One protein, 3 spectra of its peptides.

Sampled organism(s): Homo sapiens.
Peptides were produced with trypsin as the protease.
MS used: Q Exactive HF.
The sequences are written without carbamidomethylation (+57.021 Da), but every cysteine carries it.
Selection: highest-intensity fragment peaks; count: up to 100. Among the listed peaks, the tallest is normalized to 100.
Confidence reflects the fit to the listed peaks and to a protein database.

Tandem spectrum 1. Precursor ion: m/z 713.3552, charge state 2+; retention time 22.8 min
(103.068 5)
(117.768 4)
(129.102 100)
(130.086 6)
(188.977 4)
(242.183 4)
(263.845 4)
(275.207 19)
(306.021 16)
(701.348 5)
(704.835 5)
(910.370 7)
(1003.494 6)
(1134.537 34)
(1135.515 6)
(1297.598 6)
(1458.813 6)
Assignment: KYMEENDQLKK, 0.99
Peak labels: y1-H2O+ = 129.102 | y1-NH3+ = 130.086 | y2+ = 275.207 | precursor-NH3++ = 704.835 | b7+ = 910.370 | y8+ = 1003.494 | y9+ = 1134.537 | y10+ = 1297.598

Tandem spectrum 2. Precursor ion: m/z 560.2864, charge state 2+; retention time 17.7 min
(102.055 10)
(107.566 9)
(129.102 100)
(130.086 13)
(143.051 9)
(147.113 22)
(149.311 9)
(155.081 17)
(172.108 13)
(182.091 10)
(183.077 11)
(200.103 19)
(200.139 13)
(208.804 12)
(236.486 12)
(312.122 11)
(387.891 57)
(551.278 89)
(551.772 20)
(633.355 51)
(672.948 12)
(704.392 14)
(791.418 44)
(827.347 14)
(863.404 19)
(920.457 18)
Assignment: QAESASEAAKK, 0.99
Peak labels: immonium E = 102.055 | y1-H2O+ = 129.102 | y1-NH3+ = 130.086 | y1+ = 147.113 | a2+ = 172.108 | b2-H2O+ = 182.091 | b2-NH3+ = 183.077 | b2+ = 200.103 | internal AK = 200.139 | b3-NH3+ = 312.122 | precursor-H2O++ = 551.278 | precursor-NH3++ = 551.772 | y6+ = 633.355 | y7+ = 704.392 | y8+ = 791.418 | b9-H2O+ = 827.347

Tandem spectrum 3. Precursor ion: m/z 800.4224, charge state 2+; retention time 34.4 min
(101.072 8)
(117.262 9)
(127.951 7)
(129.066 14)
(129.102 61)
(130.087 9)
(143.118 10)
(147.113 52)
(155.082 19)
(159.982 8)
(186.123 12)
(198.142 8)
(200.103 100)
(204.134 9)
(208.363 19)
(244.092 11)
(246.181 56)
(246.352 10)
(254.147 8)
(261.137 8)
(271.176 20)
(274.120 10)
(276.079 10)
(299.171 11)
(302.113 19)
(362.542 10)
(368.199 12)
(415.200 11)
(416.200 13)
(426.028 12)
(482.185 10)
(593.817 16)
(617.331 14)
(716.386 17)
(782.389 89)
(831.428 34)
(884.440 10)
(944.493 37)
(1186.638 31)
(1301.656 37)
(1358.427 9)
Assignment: GAAVDGGKLDVGNAEVK, 0.99
Peak labels: a2+ = 101.072 | b2+ = 129.066 | y1-H2O+ = 129.102 | y1-NH3+ = 130.087 | y1+ = 147.113 | internal GK = 186.123 | b3+ = 200.103 | y2+ = 246.181 | a4+ = 271.176 | b4+ = 299.171 | y12++ = 593.817 | y6+ = 617.331 | y7+ = 716.386 | y8+ = 831.428 | b10+ = 884.440 | y9+ = 944.493 | y12+ = 1186.638 | y13+ = 1301.656

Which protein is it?
B-cell receptor-associated protein 31 (BCAP31, P51572).

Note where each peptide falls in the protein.
QAESASEAAKK (139-149), KYMEENDQLKK (149-159), GAAVDGGKLDVGNAEVK (160-176).

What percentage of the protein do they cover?
The covered part amounts to 38 of 246 residues (15%).